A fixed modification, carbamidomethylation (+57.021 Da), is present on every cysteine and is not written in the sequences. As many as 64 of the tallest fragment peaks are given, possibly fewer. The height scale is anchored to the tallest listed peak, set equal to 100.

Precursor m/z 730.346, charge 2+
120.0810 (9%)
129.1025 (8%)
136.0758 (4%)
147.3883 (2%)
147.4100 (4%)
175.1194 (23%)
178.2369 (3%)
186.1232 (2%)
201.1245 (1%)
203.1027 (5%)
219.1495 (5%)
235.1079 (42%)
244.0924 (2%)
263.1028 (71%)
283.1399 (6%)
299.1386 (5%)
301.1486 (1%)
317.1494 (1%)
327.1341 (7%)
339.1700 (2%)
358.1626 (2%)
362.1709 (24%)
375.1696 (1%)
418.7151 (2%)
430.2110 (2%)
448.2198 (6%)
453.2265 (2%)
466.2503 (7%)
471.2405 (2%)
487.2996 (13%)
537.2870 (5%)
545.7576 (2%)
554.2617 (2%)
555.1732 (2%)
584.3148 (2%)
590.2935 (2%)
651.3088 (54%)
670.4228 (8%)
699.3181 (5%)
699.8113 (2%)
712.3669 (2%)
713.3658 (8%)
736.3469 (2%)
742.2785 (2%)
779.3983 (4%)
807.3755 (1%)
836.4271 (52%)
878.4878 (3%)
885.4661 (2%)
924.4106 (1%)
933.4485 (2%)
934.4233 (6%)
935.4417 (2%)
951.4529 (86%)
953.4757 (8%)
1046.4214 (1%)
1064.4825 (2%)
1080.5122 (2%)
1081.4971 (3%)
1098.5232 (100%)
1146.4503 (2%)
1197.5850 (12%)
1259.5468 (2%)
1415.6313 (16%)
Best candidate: DFVFN[Deamidated]GKPYTDR
Match confidence: 0.99
Elemental formula: C67H94N16O21 | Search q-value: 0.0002 | Protein: Uncharacterized protein LOC113496960 (LOC113496960, A0A7E5VV66) | Observed mass: 1458.677 Da
Identified fragments:
- imm F, 120.0810
- imm Y, 136.0758
- y1, 175.1194
- GK internal, 186.1232
- a2, 235.1079
- b2, 263.1028
- N[Deamidated]GK internal, 301.1486
- b3, 362.1709
- y7^2, 418.7151
- FN[Deamidated]GK internal, 448.2198
- y4, 554.2617
- y10-H2O^2, 590.2935
- y5, 651.3088
- y6, 779.3983
- y7, 836.4271
- y8-H2O, 933.4485
- y8-NH3, 934.4233
- y8, 951.4529
- y9-H2O, 1080.5122
- y9-NH3, 1081.4971
- y9, 1098.5232
- y10, 1197.5850

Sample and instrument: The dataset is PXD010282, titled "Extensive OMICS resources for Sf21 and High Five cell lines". Species listed for the study: Spodoptera frugiperda and Trichoplusia ni. Recorded for this sample: strain: High Five; material: cells; extract: tryptic peptides, high pH reversed-phase prefractionated; method: MaxQuant Andromeda peak list, HCD FTMS. Digestion was done with trypsin. Processing: isotope clusters collapsed and converted to charge 1; other peaks left as measured.